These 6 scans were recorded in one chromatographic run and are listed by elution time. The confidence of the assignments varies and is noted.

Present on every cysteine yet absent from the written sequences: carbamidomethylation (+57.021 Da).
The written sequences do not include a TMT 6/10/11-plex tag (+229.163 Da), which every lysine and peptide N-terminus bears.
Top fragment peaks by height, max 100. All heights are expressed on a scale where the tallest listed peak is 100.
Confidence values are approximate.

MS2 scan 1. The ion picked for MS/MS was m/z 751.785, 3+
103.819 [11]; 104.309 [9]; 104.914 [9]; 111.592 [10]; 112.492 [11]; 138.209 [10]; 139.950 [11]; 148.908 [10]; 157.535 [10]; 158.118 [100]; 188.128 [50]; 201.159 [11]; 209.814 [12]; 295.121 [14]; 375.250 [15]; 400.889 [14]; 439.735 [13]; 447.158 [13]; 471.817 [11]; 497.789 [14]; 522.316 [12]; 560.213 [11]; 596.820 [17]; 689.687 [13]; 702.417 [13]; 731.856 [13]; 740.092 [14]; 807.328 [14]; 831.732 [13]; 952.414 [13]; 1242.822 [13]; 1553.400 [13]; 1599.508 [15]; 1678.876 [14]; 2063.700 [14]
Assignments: none made
Peptide: unassigned

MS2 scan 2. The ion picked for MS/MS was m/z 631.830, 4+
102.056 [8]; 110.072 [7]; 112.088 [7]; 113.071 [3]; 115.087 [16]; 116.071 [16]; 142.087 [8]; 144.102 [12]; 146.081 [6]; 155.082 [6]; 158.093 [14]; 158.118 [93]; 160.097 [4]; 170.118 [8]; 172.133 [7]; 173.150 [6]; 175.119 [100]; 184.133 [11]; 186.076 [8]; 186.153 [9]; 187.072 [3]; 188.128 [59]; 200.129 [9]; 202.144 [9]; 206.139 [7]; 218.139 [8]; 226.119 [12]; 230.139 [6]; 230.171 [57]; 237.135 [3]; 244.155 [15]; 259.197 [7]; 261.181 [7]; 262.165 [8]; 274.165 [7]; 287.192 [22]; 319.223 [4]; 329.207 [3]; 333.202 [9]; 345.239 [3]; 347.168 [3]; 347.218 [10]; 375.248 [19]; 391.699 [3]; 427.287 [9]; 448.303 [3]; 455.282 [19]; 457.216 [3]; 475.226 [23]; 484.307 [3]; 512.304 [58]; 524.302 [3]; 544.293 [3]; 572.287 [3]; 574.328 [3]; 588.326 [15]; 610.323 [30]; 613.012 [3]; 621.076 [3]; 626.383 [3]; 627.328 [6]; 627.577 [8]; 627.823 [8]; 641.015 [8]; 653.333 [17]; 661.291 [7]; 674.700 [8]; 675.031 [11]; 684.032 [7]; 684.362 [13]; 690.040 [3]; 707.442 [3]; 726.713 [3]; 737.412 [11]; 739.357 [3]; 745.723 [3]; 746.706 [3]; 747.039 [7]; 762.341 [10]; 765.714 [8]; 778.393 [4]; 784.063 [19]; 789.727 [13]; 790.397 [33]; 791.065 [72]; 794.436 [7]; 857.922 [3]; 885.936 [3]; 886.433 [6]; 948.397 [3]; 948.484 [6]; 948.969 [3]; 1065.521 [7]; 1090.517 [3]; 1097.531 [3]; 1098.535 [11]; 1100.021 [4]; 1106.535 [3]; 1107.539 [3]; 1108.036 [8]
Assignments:
m/z 175.119: y1
m/z 347.168: y3
m/z 475.226: y4
m/z 661.291: y6
m/z 762.341: y7
m/z 948.397: y9
m/z 653.333: y10^2
m/z 739.357: y12^2
m/z 746.706: y20^3
m/z 287.192: b1
m/z 455.282: b3
m/z 512.304: b4
m/z 737.412: b6
m/z 794.436: b7
m/z 524.302: b9^2
m/z 610.323: b11^2
m/z 588.326: b14^3
m/z 641.015: b16^3
m/z 684.032: b17^3
m/z 726.713: b18^3
m/z 745.723: b19^3
m/z 784.063: b20^3
m/z 158.093: y1-NH3
m/z 457.216: y4-H2O
m/z 885.936: y15-NH3^2
m/z 544.293: b10-NH3^2
m/z 259.197: a1
m/z 427.287: a3
m/z 484.307: a4
m/z 627.328: prec-H2O^4
m/z 627.577: prec-NH3^4
m/z 226.119: internal-PAG
m/z 102.056: immonium E
m/z 112.088: immonium R-NH3
m/z 230.171: intact tag
m/z 627.823: prec-NH3^4 iso1
m/z 684.362: b17^3 iso1
m/z 747.039: y20^3 iso1
m/z 886.433: y15-NH3^2 iso1
Peptide: GPAGPQGPRGDKGETGEQGDR
Confidence: 99%
Modified residues: only the fixed ones; Theoretical neutral mass: 2523.2832 Da; Explained intensity: 46%; Source protein: Collagen alpha-1(I) chain (Col1a1, P11087); Stretches of unproven order: P2-A3, P5-Q6, P8-R9, G10-D11, G13-E14

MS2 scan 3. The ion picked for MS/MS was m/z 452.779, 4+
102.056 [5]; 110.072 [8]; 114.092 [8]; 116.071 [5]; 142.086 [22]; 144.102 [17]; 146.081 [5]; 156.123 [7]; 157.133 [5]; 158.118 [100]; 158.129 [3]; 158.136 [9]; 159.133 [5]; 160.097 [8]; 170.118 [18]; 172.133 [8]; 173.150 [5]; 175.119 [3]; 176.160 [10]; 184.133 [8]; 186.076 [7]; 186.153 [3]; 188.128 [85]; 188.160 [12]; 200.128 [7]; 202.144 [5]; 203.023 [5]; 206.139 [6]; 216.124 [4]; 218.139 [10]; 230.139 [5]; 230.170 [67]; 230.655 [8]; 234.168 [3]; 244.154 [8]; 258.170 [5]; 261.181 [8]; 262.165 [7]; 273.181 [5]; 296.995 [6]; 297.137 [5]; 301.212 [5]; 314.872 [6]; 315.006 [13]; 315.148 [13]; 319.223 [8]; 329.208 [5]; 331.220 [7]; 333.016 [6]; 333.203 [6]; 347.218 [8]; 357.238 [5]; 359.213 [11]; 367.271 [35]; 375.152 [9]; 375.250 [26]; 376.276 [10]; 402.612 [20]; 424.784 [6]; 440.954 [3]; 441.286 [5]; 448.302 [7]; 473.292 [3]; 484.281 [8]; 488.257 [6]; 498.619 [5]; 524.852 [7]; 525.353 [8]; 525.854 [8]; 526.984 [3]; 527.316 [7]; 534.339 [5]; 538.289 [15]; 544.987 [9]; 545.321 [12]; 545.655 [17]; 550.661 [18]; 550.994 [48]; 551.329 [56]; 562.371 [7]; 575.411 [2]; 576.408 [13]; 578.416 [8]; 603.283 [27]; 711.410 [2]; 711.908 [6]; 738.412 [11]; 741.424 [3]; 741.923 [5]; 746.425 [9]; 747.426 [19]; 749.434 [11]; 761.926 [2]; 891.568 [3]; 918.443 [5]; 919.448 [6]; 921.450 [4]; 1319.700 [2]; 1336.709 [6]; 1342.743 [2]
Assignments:
m/z 376.276: y1
m/z 367.271: y2^2
m/z 424.784: y3^2
m/z 402.612: y4^3
m/z 440.954: y5^3
m/z 359.213: b1
m/z 488.257: b2
m/z 603.283: b3
m/z 538.289: b5^2
m/z 331.220: a1
m/z 102.056: immonium E
m/z 230.170: intact tag
Peptide: EEDKDKK
Confidence: 90%
Modified residues: only the fixed ones; Theoretical neutral mass: 1807.0863 Da; Explained intensity: 19%; Source protein: 26S proteasome non-ATPase regulatory subunit 2 (Psmd2, Q8VDM4); Stretches of unproven order: none

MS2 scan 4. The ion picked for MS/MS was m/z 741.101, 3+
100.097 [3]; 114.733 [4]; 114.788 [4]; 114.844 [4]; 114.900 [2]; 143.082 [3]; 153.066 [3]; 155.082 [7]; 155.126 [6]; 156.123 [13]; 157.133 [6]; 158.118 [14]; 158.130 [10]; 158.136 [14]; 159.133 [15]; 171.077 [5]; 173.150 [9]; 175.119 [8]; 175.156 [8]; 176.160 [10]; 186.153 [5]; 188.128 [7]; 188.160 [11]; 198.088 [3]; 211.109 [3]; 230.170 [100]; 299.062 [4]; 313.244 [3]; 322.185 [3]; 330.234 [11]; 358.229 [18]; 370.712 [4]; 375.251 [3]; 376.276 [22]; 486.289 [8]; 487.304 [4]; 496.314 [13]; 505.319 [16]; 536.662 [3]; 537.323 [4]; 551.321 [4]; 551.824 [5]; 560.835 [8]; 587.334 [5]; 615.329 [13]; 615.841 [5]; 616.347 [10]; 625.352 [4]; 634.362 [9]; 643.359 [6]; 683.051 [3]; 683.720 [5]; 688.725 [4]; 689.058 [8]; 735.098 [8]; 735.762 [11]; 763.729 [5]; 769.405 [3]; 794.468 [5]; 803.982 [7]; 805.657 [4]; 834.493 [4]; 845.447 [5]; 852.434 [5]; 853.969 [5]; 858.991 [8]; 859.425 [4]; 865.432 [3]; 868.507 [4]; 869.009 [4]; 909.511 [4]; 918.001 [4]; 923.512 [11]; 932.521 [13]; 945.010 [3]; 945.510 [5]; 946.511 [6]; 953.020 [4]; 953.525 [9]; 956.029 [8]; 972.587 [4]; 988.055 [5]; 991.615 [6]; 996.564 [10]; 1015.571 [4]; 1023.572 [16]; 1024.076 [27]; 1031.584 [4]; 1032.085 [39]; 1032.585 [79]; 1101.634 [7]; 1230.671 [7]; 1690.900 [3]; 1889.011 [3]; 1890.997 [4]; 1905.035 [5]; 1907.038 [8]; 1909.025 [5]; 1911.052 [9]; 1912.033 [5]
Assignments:
m/z 376.276: y1
m/z 505.319: y2
m/z 634.362: y3
m/z 991.615: y4
m/z 496.314: y4^2
m/z 560.835: y5^2
m/z 625.352: y6^2
m/z 803.982: y7^2
m/z 868.507: y8^2
m/z 358.229: b1
m/z 486.289: b2
m/z 615.329: b3
m/z 972.587: b4
m/z 1101.634: b5
m/z 551.321: b5^2
m/z 1230.671: b6
m/z 615.841: b6^2
m/z 794.468: b7^2
m/z 858.991: b8^2
m/z 923.512: b9^2
m/z 487.304: y2-H2O
m/z 616.347: y3-H2O
m/z 551.824: y5-H2O^2
m/z 330.234: a1
m/z 587.334: a3
m/z 735.098: prec-H2O^3
m/z 230.170: intact tag
m/z 869.009: y8^2 iso1
Peptide: QQEKEEKEEK
Confidence: 99%
Modified residues: only the fixed ones; Theoretical neutral mass: 2220.2773 Da; Explained intensity: 37%; Source protein: Proteasome activator complex subunit 1 (Psme1, P97371); Stretches of unproven order: none

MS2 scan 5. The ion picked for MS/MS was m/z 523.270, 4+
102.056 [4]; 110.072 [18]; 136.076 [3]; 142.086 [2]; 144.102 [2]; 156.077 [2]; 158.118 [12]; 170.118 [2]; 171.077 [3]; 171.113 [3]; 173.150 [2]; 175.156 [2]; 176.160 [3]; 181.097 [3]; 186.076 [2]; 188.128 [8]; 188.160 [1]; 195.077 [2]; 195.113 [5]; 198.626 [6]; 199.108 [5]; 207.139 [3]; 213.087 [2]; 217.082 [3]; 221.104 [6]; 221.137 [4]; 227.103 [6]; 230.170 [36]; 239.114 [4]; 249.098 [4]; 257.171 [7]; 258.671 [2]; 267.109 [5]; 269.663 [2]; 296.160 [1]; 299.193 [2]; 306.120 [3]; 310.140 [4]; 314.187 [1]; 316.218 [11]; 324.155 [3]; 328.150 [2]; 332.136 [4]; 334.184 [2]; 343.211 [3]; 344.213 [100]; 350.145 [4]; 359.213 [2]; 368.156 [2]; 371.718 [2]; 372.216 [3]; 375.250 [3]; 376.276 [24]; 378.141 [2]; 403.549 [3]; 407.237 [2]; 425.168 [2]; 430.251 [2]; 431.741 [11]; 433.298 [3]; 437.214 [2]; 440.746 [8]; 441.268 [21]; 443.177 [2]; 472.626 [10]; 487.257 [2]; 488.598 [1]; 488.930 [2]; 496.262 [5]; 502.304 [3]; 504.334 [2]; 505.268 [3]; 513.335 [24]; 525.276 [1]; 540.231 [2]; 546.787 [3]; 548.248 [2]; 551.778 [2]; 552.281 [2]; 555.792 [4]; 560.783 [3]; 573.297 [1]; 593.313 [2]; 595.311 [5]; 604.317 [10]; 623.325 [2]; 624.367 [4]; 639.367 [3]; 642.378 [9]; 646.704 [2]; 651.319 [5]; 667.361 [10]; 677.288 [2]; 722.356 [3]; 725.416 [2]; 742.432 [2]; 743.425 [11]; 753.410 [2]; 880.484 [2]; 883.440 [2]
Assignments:
m/z 376.276: y1
m/z 513.335: y2
m/z 257.171: y2^2
m/z 642.378: y3
m/z 743.425: y4
m/z 372.216: y4^2
m/z 880.484: y5
m/z 440.746: y5^2
m/z 505.268: y6^2
m/z 555.792: y7^2
m/z 604.317: y8^2
m/z 344.213: b1
m/z 441.268: b2
m/z 667.361: b4
m/z 883.440: b6
m/z 624.367: y3-H2O
m/z 725.416: y4-H2O
m/z 431.741: y5-H2O^2
m/z 496.262: y6-H2O^2
m/z 546.787: y7-H2O^2
m/z 595.311: y8-H2O^2
m/z 316.218: a1
m/z 639.367: a4
m/z 171.113: internal-PT-CO
m/z 181.097: internal-PT-H2O
m/z 195.113: internal-PP
m/z 199.108: internal-PT
m/z 213.087: internal-DP
m/z 217.082: internal-TD
m/z 221.104: internal-HT-H2O
m/z 227.103: internal-PE
m/z 239.114: internal-HT
m/z 249.098: internal-EH-H2O
m/z 267.109: internal-EH
m/z 310.140: internal-PET-H2O
m/z 324.155: internal-PPE
m/z 328.150: internal-PET
m/z 350.145: internal-TEH-H2O
m/z 368.156: internal-TEH
m/z 443.177: internal-PETD
m/z 540.231: internal-PPETD
m/z 102.056: immonium E
m/z 110.072: immonium H
m/z 230.170: intact tag
Peptide: NPPETDPTEHTEHK
Confidence: 99%
Modified residues: only the fixed ones; Theoretical neutral mass: 2089.0482 Da; Explained intensity: 72%; Source protein: Carboxylesterase 1C (Ces1c, P23953); Stretches of unproven order: P3-E4, T5-D6

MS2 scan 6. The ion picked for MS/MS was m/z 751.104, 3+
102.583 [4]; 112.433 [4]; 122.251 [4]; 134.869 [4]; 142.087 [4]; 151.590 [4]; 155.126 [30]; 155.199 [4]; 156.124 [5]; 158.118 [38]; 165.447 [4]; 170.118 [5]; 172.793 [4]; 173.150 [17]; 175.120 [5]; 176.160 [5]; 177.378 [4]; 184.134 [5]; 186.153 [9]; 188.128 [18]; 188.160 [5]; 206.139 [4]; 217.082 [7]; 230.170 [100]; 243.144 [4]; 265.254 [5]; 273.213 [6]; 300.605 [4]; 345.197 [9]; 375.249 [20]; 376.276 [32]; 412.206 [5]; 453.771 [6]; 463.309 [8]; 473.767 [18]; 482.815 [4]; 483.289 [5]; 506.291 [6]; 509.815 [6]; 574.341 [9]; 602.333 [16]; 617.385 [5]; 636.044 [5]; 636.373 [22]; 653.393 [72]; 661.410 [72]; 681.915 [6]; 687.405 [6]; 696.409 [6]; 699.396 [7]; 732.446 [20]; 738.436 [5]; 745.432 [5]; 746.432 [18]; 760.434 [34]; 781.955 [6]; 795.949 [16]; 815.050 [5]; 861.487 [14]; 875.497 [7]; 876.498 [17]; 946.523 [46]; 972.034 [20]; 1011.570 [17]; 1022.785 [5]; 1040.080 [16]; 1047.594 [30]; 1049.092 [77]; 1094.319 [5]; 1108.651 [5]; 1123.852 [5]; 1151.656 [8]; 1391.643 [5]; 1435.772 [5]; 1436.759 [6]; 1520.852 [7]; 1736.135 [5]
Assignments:
m/z 376.276: y1
m/z 463.309: y2
m/z 661.410: y4
m/z 732.446: y5
m/z 861.487: y6
m/z 653.393: y8^2
m/z 636.373: y11^3
m/z 345.197: b1
m/z 946.523: b4
m/z 473.767: b4^2
m/z 760.434: b7^2
m/z 795.949: b8^2
m/z 687.405: b6-NH3^2
m/z 745.432: prec-NH3^3
m/z 574.341: internal-SKE
m/z 602.333: internal-KED
m/z 230.170: intact tag
Peptide: DKEDSKEAPTSK
Confidence: 99%
Modified residues: only the fixed ones; Theoretical neutral mass: 2250.2879 Da; Explained intensity: 47%; Source protein: Triadin (Trdn, E9Q9K5); Stretches of unproven order: K2-D4, S5-K6, P9-T10

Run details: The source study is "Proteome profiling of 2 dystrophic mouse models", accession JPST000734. Source species: Mus musculus. Experimental condition: strain: C57BL/6 background; material: tibialis anterior muscle; health: mixed: healthy and Duchenne muscular dystrophy models; time: 16 weeks of age; multiplexed genotypes: wild type, mdx, mdx52 (3 mice each); fraction: IEF fraction 70. Proteins were cut into peptides with trypsin. Fragment spectra were generated by HCD and measured on Q Exactive.